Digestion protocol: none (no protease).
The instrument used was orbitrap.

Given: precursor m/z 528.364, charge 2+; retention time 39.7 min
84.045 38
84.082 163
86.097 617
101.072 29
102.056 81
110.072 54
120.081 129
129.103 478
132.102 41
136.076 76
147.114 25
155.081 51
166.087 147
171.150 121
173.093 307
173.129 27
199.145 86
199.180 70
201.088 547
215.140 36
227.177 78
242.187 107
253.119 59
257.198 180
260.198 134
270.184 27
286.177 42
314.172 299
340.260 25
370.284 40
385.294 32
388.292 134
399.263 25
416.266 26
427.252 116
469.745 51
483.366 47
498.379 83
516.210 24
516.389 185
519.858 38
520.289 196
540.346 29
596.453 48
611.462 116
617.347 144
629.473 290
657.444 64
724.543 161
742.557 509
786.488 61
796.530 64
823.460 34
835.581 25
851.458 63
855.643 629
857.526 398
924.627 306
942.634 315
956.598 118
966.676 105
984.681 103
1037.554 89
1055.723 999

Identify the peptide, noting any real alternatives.
AEILLKKKI (confidence 99%)

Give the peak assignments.
84.045 [immonium E-H2O]; 84.082 [immonium K-NH3]; 86.097 [immonium L/I]; 102.056 [immonium E]; 132.102 [y1]; 173.093 [a2]; 199.180 [int(IL-CO)]; 201.088 [b2]; 227.177 [int(IL)]; 242.187 [y2-H2O]; 257.198 [int(KK)]; 260.198 [y2]; 286.177 [a3]; 314.172 [b3]; 340.260 [int(ILL)]; 370.284 [y3-H2O]; 385.294 [int(KKK)]; 388.292 [y3]; 399.263 [a4]; 427.252 [b4]; 483.366 [int(LLKK)]; 498.379 [y4-H2O]; 516.389 [y4]; 540.346 [b5]; 629.473 [y5]; 742.557 [y6]; 796.530 [b7]; 855.643 [y7]; 924.627 [b8]; 966.676 [y8-H2O]; 984.681 [y8]; 1055.723 [parent]

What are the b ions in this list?
b2, b3, b4, b5, b7 and b8.

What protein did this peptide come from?
Importin-7 (IPO7, O95373), residues 440 to 448.